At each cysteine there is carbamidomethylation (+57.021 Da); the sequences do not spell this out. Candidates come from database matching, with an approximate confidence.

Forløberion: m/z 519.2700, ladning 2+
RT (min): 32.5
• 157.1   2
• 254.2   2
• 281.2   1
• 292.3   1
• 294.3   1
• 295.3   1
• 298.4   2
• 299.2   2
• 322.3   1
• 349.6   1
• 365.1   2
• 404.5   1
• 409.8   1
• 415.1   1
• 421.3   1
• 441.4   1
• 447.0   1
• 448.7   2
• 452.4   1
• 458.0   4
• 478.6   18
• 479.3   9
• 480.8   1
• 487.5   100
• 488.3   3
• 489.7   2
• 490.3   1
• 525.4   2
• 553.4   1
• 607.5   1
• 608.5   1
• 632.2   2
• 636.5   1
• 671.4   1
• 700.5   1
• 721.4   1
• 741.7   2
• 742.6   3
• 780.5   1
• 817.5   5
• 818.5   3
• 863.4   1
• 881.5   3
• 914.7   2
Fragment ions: 881.5: y6; 525.4: a4
Putative IDs:
- RPLWM[+15.9949]YR | 0.90
Formula: C48H72N14O10S
Theoretical neutral mass: 1036.5277 Da
Precursor mass error: -2.1 ppm
Intensity explained: 3%
Bond coverage: 1 of 6

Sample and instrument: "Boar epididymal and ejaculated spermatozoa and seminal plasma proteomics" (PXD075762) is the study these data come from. The material is from Sus scrofa domesticus. Peptides were generated by digestion with trypsin. Peptides were fragmented with CID and the spectra were recorded on LTQ Orbitrap Velos. Fragment masses are of low resolution, good to about 0.5 m/z.